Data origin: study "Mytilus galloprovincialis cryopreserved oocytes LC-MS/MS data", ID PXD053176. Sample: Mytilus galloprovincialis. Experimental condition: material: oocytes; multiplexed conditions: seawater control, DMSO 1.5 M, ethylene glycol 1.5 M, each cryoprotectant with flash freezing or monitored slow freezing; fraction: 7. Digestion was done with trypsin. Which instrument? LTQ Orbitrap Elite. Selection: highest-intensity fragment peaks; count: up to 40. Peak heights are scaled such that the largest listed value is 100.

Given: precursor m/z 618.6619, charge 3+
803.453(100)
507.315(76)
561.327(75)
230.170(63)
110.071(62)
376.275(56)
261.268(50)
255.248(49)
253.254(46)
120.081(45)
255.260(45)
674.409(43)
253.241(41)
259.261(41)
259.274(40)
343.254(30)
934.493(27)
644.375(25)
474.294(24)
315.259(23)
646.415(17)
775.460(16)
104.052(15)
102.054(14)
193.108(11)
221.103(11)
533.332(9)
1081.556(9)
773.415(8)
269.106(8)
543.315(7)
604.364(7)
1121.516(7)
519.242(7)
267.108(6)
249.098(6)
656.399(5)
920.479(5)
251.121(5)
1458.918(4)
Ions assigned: y1+ 376.275, y2+ 507.315, y3+ 644.375, y4+ 773.415, y5+ 920.479, b1+ 343.254, b2+ 474.294, b3+ 561.327, b4+ 674.409, b5+ 803.453, b6+ 934.493, b7+ 1081.556, b3-H2O+ 543.315, b4-H2O+ 656.399, a1+ 315.259, a3+ 533.332, a4+ 646.415, a5+ 775.460, internal-EH-H2O 249.098, internal-EH 267.108, internal-HM 269.106, Imm-E 102.054, Imm-M 104.052, Imm-H 110.071, Imm-F 120.081, cleaved tag 230.170
Proposed peptides:
  [TMT6plex]-IMSIEMFEHMK[TMT6plex] - confident
Mods: a TMT 6/10/11-plex tag on the N-terminus and a TMT 6/10/11-plex tag on K11 | Chemical formula: C77[13C]8H138N16[15N]2O21S3 | Calculated mass: 1852.9655 Da | Matched intensity: 68% | Species: Mytilus galloprovincialis | Order taken from the database: none